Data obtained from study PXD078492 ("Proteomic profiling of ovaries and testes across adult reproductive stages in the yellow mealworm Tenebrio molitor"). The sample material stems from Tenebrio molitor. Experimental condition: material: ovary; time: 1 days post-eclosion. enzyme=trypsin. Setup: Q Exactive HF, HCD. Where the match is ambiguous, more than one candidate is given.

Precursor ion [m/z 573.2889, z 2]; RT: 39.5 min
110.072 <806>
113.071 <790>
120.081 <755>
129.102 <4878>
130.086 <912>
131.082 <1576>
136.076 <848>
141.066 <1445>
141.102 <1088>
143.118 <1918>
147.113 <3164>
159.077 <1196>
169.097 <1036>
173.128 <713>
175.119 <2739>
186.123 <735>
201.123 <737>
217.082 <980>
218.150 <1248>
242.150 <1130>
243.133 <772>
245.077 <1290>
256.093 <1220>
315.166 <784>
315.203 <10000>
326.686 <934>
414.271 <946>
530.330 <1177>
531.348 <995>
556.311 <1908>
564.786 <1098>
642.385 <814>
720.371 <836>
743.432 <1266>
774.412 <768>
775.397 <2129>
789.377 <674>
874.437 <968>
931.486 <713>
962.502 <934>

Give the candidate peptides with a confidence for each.
- GTDETDLVPAK	0.99

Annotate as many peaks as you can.
315.203 → y3+
129.102 → y1-H2O+
147.113 → y1+
131.082 → a2+
141.066 → b2-H2O+
245.077 → internal-DE
743.432 → y7+
218.150 → y2+
256.093 → b3-H2O+
159.077 → b2+
141.102 → internal-PA-CO
169.097 → internal-PA
217.082 → internal-TD
414.271 → y4+
130.086 → y1-NH3+
642.385 → y6+
201.123 → y2-NH3+

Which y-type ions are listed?
y1, y2, y3, y4, y6 and y7.

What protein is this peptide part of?
Chromo domain-containing protein (GEV33_000972, A0A8J6HVX9), residues 195 to 205 (other genes whose proteins hold it: 1).

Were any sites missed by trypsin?
None were missed.

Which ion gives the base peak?
The peak at m/z 315.203 comes from y3+, that is, the last 3 residues (PAK), charge 1+.